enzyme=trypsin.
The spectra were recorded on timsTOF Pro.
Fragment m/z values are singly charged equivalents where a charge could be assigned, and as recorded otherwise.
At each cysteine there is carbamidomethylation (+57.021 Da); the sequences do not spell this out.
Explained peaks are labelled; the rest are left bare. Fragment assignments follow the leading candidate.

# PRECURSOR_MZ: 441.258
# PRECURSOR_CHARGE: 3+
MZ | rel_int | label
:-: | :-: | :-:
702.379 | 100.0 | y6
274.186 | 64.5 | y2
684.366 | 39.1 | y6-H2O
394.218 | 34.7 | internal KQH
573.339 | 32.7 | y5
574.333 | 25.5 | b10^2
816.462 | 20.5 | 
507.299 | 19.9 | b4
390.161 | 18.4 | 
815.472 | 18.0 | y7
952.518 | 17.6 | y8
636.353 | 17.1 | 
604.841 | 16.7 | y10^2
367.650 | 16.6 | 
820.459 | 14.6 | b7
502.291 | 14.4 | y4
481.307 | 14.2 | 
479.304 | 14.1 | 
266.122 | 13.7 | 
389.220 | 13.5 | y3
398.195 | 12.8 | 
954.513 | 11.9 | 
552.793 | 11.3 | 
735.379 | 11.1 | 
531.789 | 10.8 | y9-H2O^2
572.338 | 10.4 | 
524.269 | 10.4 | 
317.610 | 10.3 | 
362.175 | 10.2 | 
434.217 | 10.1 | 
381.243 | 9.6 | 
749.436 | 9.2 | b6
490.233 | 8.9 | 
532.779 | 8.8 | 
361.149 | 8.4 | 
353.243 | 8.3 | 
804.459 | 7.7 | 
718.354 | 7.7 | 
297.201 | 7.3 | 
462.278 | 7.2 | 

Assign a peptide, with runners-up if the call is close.
1. LKQHIEAIDVR [firm, 99%]